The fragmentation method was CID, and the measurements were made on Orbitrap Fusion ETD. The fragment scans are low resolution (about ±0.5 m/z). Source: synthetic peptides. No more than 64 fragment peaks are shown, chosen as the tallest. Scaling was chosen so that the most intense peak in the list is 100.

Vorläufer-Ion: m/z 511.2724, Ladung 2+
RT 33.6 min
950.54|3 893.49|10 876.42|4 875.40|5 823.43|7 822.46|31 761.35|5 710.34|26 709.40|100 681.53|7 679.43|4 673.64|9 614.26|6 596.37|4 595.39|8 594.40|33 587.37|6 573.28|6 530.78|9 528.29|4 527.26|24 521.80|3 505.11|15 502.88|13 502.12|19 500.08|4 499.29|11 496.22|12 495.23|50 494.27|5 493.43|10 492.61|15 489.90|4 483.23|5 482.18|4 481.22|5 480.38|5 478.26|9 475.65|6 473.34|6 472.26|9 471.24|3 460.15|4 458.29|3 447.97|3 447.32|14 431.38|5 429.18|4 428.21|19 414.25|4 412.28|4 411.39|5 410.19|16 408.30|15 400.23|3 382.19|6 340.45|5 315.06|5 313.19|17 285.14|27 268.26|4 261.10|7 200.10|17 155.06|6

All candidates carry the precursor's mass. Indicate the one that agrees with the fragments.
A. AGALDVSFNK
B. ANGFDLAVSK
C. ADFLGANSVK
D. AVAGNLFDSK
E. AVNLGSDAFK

Answer: A

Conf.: confident, 99%
Explained peaks:
  200.10 b3
  261.10 y2
  285.14 a4
  313.19 b4
  400.23 a5
  408.30 y3
  410.19 b5-H2O
  428.21 b5
  429.18 b5 isotope
  447.32 y8++
  478.26 y4-NH3
  495.23 y4
  496.22 y4 isotope
  499.29 a6
  502.12 precursor-H2O++
  527.26 b6
  528.29 b6 isotope
  594.40 y5
  595.39 y5 isotope
  614.26 b7
  709.40 y6
  710.34 y6 isotope
  761.35 b8
  822.46 y7
  823.43 y7 isotope
  875.40 b9
  893.49 y8
  950.54 y9